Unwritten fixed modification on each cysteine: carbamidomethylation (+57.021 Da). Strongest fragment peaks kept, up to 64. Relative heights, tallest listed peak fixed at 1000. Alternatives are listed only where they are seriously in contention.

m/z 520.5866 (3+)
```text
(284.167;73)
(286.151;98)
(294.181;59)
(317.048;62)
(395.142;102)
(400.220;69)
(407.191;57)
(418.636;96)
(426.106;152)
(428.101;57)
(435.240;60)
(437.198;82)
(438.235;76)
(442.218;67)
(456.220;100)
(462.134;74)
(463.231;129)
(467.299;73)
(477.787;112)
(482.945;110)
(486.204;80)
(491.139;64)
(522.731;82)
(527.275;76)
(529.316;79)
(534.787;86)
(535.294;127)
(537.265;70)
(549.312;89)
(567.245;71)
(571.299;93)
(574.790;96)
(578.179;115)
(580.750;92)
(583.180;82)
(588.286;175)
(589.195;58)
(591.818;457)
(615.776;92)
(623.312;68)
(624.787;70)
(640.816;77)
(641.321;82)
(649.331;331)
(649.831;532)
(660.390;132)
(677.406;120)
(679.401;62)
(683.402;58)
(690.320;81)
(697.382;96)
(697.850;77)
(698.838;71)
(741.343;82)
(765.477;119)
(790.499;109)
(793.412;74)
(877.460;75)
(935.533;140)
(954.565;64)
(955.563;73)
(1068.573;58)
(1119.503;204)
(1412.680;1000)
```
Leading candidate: FDDNDYLRINFK
Confidence: almost certain
Molecular formula: C71H102N18O22; Bond coverage: 7 of 11; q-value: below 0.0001; Residues the ladder does not order: D5-Y6, R8-N10, F11-K12
Labelled peaks: 294.181 [y2] | 677.406 [y5] | 790.499 [y6] | 1068.573 [y8] | 534.787 [y8(2+)] | 591.818 [y9(2+)] | 649.331 [y10(2+)] | 1412.680 [y11] | 660.390 [y5-NH3] | 640.816 [y10-NH3(2+)] | 697.850 [y11-H2O(2+)] | 589.195 [b5-H2O] | 624.787 [b10-H2O(2+)] | 641.321 [y10-NH3(2+) 13C]

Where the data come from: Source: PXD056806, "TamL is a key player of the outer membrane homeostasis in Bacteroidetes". The sample is from Flavobacterium johnsoniae. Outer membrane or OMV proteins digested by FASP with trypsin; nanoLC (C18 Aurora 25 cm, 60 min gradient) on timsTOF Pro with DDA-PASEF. The sample: medium: CYE medium. The protease used was trypsin. Instrument | timsTOF Pro.